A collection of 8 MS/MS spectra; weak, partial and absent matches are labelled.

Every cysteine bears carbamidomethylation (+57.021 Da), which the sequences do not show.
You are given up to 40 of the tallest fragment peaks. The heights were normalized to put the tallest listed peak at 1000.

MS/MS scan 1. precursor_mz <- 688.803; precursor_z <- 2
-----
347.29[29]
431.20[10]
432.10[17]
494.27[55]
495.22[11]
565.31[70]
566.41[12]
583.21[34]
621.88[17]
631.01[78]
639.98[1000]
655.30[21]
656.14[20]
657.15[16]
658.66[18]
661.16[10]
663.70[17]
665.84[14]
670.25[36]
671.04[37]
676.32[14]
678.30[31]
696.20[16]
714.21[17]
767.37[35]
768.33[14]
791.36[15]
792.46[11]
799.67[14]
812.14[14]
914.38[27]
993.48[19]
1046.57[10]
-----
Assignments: 639.98: prec-H3PO4++ | 565.31: y_5+ | 494.27: y_4+ | 678.30: y_6+ | 347.29: y_3+ | 714.21: b_7-H3PO4+ | 566.41: y_5+ isotope | 495.22: y_4+ isotope
Best hit: S[Phospho]SESDLLAFAEK
Match probability: 0.60
Other possibilities: SS[Phospho]ESDLLAFAEK - 0.35
Localization is not certain.

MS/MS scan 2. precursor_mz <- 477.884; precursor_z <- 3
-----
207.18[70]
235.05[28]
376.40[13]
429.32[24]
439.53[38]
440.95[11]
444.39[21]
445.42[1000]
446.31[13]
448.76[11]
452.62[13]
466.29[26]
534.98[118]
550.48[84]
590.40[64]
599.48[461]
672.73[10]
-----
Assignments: 445.42: prec-H3PO4+++ | 599.48: y_9++ | 534.98: y_8++ | 550.48: y_9-H3PO4++ | 207.18: a_2+ | 590.40: y_9-H2O++ | 235.05: b_2+
Best hit: SFESTERPRS[Phospho]R
Match probability: 0.85
Other possibilities: SFES[Phospho]TERPRSR - 0.10
Localization is not certain.
Modifications: phosphorylation on S10 | Share of listed intensity explained: 91% | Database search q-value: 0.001

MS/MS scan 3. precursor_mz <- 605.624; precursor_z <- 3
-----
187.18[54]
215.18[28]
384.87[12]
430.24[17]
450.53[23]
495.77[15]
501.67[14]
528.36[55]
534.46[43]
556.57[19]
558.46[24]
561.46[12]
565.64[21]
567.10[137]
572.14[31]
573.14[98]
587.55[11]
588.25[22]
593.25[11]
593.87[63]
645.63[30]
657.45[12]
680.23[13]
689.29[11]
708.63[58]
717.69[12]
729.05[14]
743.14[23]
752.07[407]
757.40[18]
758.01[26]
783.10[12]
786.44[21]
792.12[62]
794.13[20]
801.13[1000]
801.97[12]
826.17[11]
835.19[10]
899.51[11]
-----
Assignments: 801.13: y_14++ | 752.07: y_14-H3PO4++ | 573.14: prec-H3PO4+++ | 792.12: y_14-H2O++ | 708.63: y_13-H3PO4++ | 187.18: a_2+ | 534.46: y_14+++ | 572.14: y_15+++ | 645.63: y_11++ | 215.18: b_2+ | 558.46: y_5+ | 450.53: y_8++ | 588.25: y_10++ | 786.44: y_7+
Best hit: TLSGS[Phospho]NFEIEVKPADK
Match probability: 0.98
Other possibilities: none close
Modifications: phosphorylation on S5 | Share of listed intensity explained: 76% | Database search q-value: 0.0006

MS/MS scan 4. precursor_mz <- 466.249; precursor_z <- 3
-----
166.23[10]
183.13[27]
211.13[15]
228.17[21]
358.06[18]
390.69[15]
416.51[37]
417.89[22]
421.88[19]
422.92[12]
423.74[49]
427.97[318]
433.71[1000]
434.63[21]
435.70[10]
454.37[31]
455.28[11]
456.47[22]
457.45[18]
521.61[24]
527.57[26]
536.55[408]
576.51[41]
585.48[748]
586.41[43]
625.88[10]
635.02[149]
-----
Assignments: 433.71: prec-H3PO4+++ | 585.48: y_10++ | 536.55: y_9++ or y_10-H3PO4++ | 635.02: y_11++ | 423.74: y_11+++ | 228.17: b_2+
Best hit: KVPS[Phospho]LSSLSSRR
Match probability: 0.35
Other possibilities: KVPSLSS[Phospho]LSSRR - 0.25; KVPSLS[Phospho]SLSSRR - 0.25
Localization is not certain.

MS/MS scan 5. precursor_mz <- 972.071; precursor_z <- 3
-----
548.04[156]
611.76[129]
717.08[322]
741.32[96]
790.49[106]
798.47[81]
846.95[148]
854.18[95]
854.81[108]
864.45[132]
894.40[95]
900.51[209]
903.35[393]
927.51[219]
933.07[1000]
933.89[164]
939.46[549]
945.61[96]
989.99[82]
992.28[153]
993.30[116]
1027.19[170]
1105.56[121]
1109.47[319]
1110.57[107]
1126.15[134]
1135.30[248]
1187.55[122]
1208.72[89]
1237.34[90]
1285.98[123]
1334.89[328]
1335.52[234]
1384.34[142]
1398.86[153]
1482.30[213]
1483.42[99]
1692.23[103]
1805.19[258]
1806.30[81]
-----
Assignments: 939.46: prec-H3PO4+++ | 903.35: b_15++ | 1334.89: b_22++ | 717.08: y_12++ | 1109.47: y_9+ | 1135.30: y_19++ | 1482.30: b_12+ | 1027.19: y_17++ | 548.04: b_5-H3PO4+ | 1398.86: b_23++ | 846.95: b_14++ | 1384.34: b_12-H3PO4+ | 1126.15: y_19-H2O++ | 611.76: y_10++ | 1285.98: b_22-H3PO4++ | 854.81: b_15-H3PO4++ | 1110.57: y_9+ isotope | 790.49: y_13++ or b_13++ | 1483.42: b_12+ isotope | 741.32: b_13-H3PO4++ | 894.40: b_15-H2O++ | 1237.34: b_11-H3PO4+ | 1208.72: y_20++ | 989.99: b_8+
Best hit: [Gln->pyro-Glu]-QGYS[Phospho]FSEQDDDFPLIFDTQENEKV
Match probability: 0.50
Other possibilities: [Gln->pyro-Glu]-QGYSFS[Phospho]EQDDDFPLIFDTQENEKV - 0.40
Localization is not certain.

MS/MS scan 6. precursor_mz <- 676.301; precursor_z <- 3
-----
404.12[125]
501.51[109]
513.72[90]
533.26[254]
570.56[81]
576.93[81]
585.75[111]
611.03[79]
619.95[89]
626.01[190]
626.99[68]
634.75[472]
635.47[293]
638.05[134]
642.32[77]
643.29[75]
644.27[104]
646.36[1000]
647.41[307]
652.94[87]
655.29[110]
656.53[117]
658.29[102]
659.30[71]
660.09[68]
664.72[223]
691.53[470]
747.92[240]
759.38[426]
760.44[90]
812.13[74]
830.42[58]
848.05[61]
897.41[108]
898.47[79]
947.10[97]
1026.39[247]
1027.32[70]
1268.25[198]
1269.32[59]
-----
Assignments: 646.36: y_6+ | 634.75: b_10++ | 691.53: b_11++ | 759.38: y_7+ | 647.41: y_6+ isotope | 533.26: y_5+ | 1026.39: b_8+ | 747.92: b_12++ | 1268.25: b_10+ | 626.01: b_10-H2O++ | 638.05: b_5-NH3+ | 404.12: y_4+ | 585.75: b_10-H3PO4++ | 655.29: b_5+ | 501.51: y_9++ | 897.41: b_7+ | 513.72: b_8++ | 760.44: y_7+ isotope | 570.56: b_9++ | 898.47: b_7+ isotope | 642.32: b_11-H3PO4++ | 1027.32: b_8+ isotope | 848.05: b_14++ | 1269.32: b_10+ isotope
Best hit: [Acetyl]-SDS[Phospho]DKELENQIIEAGEK
Match probability: 0.65
Other possibilities: [Acetyl]-S[Phospho]DSDKELENQIIEAGEK - 0.35
Localization is not certain.

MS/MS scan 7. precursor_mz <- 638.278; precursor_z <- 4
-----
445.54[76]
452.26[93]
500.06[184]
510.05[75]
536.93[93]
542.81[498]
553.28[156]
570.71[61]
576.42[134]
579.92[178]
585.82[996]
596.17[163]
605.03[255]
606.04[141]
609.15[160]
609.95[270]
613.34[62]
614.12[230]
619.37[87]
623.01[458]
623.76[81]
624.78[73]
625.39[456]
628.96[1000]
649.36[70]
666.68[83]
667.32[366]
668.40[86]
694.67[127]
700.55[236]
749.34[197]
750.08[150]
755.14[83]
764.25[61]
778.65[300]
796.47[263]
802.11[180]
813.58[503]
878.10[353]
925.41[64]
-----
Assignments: 628.96: b_15+++ | 585.82: b_14+++ | 813.58: b_13++ | 542.81: b_13+++ | 667.32: y_6+ | 878.10: b_14++ | 778.65: b_19+++ | 796.47: y_7+ | 700.55: b_12-H3PO4++ or b_17+++ | 614.12: prec-H3PO4++++ | 749.34: b_12++ | 500.06: b_12+++ | 553.28: y_5+ | 452.26: y_4+ | 668.40: y_6+ isotope | 445.54: b_8-H3PO4++ | 510.05: b_13-H3PO4+++ | 925.41: y_8+ | 764.25: b_13-H3PO4++
Best hit: LPTRHSQS[Phospho]HEEDQEENTYAAK
Match probability: 0.50
Other possibilities: LPTRHS[Phospho]QSHEEDQEENTYAAK - 0.35; LPT[Phospho]RHSQSHEEDQEENTYAAK - 0.10
Localization is not certain.

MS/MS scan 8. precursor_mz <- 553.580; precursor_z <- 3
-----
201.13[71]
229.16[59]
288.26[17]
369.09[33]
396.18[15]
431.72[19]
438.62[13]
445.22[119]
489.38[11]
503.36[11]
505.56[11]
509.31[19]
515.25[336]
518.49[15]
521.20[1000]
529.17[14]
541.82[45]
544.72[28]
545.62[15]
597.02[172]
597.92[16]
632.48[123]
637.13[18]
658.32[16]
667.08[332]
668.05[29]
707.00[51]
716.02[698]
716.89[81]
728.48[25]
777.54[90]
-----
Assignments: 521.20: prec-H3PO4+++ | 716.02: y_12++ | 515.25: y_13+++ | 667.08: y_12-H3PO4++ | 597.02: y_10++ | 632.48: y_11++ | 445.22: y_12-H3PO4+++ | 201.13: a_2+ | 229.16: b_2+ | 707.00: y_12-H2O++ | 369.09: b_4-H3PO4+
Best hit: DLS[Phospho]ASQDSTKEELR
Match probability: 0.85
Other possibilities: none close
Modifications: phosphorylation on S3 | Share of listed intensity explained: 86% | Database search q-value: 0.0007

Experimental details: The sample was prepared from Arabidopsis thaliana. Proteins were proteolysed with trypsin. Recorded on LTQ Orbitrap. Low-resolution MS/MS; allow 0.5 m/z on fragment masses.